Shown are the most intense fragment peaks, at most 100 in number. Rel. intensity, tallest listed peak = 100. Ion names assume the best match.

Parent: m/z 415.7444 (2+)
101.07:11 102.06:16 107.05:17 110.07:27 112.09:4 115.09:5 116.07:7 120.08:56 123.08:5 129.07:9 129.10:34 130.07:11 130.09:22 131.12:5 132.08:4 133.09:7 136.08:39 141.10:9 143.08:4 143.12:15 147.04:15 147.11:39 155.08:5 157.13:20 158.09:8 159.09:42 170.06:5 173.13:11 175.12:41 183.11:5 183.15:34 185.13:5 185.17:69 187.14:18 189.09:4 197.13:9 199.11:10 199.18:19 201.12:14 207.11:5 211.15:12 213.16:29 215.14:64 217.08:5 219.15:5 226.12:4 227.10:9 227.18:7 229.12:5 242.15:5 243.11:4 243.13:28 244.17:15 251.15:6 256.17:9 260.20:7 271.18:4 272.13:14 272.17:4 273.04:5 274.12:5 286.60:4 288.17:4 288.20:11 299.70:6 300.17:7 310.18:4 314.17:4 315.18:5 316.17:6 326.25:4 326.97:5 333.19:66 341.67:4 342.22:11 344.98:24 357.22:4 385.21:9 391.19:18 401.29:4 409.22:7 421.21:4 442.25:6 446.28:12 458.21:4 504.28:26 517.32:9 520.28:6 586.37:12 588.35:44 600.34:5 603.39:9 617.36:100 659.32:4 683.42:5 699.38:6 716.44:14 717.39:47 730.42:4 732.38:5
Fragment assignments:
* 147.11 = y1 +K
* 333.19 = y2 +W
* 446.28 = y3 +I
* 517.32 = y4 +A
* 588.35 = y5 +A
* 717.39 = y6 +E
* 243.13 = b2 +IE
* 314.17 = b3 +A
* 385.21 = b4 +A
* 129.10 = y1-18
* 130.09 = y1-17
* 315.18 = y2-18
* 316.17 = y2-17
* 699.38 = y6-18
* 215.14 = a2
* 357.22 = a4
* 256.17 = internal AAI
* 272.13 = internal EAA
* 442.25 = internal AAIW
* 102.06 = E immonium
* 159.09 = W immonium
Leading candidate: IEAAIWK
Confidence: 99%
Runners-up: none
Modifications: none
Elemental formula: C40H63N9O10
Calculated monoisotopic mass: 829.4698 Da
Mass error: +5.4 ppm
Intensity explained: 33%
Bonds covered: 6 of 6
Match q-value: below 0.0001
Protein's organism: Homo sapiens
Precursor neutral mass: 829.474 Da

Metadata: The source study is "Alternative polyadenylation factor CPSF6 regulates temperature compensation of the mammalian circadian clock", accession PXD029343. This one is from Homo sapiens. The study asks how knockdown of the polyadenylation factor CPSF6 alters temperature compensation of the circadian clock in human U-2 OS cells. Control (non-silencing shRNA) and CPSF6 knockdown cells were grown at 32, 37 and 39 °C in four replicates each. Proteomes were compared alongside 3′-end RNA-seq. The sample: strain: U-2 OS; material: cells. Enzyme: trypsin. The spectra come from Q Exactive HF, and fragmentation was by HCD.